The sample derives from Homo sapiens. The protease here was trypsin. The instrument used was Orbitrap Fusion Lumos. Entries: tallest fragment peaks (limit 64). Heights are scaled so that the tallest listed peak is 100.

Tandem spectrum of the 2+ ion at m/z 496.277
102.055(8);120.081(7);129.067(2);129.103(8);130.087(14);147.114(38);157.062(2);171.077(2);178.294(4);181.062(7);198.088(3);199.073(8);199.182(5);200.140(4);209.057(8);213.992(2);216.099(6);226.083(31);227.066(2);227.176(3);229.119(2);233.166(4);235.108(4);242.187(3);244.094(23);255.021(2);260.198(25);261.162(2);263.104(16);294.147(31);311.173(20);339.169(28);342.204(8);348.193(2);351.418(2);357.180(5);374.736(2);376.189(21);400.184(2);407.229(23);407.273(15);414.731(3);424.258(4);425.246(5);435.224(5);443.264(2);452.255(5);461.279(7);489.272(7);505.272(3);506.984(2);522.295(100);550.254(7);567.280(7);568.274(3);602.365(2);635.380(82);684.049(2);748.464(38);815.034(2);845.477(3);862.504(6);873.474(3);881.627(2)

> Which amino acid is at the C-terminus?
K = lysine.

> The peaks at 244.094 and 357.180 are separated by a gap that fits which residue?
Measured gap 113.086 versus residue mass 113.084: a match to leucine or isoleucine (L/I).

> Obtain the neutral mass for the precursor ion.
It comes to 990.539 Da, via (m/z − 1.00728) × 2.

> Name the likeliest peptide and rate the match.
ENLLDFIK
Assignment confidence: 0.99
Alternative assignments: none in contention

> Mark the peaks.
| m/z | ion |
|---|---|
| 522.30 | y4 |
| 635.38 | y5 |
| 147.11 | y1 |
| 748.46 | y6 |
| 226.08 | b2-18 |
| 339.17 | b3-18 |
| 260.20 | y2 |
| 244.09 | b2 |
| 376.19 | int. LDF |
| 263.10 | int. DF |
| 130.09 | y1-17 |
| 342.20 | int. LLD |
| 129.10 | y1-18 |
| 102.06 | a1 |
| 120.08 | imm(F) |
| 489.27 | int. LLDF |
| 567.28 | b5-18 |
| 216.10 | a2 |
| 862.50 | y7 |
| 199.18 | int. LL-28 |
| 452.26 | b4-18 |
| 357.18 | b3 |
| 233.17 | int. FI-28 |
| 235.11 | int. DF-28 |
| 505.27 | y4-17 |
| 845.48 | y7-17 |
| 227.18 | int. LL |
| 242.19 | y2-18 |
| 229.12 | int. LD |
| 374.74 | y6^2 |
| 261.16 | int. FI |
| 227.07 | b2-17 |